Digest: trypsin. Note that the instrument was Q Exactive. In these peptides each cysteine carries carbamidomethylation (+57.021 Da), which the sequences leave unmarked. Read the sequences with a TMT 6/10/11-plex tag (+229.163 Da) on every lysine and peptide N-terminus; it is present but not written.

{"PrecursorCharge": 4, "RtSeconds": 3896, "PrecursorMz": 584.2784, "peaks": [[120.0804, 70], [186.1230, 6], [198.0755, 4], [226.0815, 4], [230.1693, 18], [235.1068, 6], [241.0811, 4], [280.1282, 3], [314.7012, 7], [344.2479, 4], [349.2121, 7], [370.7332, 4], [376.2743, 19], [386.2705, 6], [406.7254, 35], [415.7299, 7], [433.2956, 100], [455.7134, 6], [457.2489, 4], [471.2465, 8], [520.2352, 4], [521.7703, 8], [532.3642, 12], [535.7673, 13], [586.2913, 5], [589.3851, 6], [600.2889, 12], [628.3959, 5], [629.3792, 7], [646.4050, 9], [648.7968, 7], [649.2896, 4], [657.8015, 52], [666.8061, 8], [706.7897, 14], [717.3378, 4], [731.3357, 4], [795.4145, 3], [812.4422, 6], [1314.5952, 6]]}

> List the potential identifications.
RIES(+79.97)DEEEDFENVGK
Conf.: 0.99
Could also be: -

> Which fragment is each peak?
y2 (433.2956), immonium F (120.0804), b9-H3PO4++ (657.8015), b5-H3PO4++ (406.7254), y1 (376.2743), cleaved tag (230.1693), b9++ (706.7897), b7-H3PO4++ (535.7673), y3 (532.3642), b8-H3PO4++ (600.2889), y4 (646.4050), b6-H3PO4++ (471.2465), y4-NH3 (629.3792), b3++ (314.7012), b4-H3PO4++ (349.2121), b5-H3PO4 (812.4422), b9-H3PO4 (1314.5952), b1 (386.2705), b5++ (455.7134), b3 (628.3959), b6++ (520.2352), b10-H3PO4++ (731.3357)

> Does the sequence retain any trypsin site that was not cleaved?
1 altogether: after R1.

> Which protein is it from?
Remodeling and spacing factor 1 (RSF1, Q96T23), residues 1342 to 1356.

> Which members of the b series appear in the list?
b1, b3, b5, b6 and b9.